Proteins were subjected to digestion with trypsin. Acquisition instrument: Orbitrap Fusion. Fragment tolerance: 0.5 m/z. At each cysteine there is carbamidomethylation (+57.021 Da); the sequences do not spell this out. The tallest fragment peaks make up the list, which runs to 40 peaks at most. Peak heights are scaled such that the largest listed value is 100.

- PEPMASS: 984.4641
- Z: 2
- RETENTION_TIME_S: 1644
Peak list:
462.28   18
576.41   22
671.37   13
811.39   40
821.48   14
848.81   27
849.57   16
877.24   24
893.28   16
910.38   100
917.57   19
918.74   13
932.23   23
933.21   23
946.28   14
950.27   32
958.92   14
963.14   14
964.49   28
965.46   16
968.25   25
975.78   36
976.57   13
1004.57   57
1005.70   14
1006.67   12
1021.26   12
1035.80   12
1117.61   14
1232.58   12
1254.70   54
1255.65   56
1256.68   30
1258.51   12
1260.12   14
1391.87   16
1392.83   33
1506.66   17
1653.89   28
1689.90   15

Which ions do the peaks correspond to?
m/z 576.41: y_5
m/z 917.57: y_9
m/z 1004.57: y_10
m/z 1117.61: y_11
m/z 1391.87: y_13
m/z 1653.89: y_15
m/z 877.24: y_16 2+
m/z 964.49: b_8
m/z 1392.83: b_13
m/z 671.37: y_6-H2O
m/z 946.28: b_8-H2O
m/z 1689.90: b_16-NH3
m/z 462.28: b_4 or y_4
m/z 1506.66: b_14 or y_14
m/z 975.78: precursor-H2O 2+
m/z 918.74: y_9 iso1
m/z 965.46: b_8 iso1
m/z 1005.70: y_10 iso1

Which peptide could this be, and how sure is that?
{"NTVFDCNISGGNINTVSR": "99%"}

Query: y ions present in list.
y5, y9, y10, y11, y13, y15 and y16.

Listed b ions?
b8 and b13.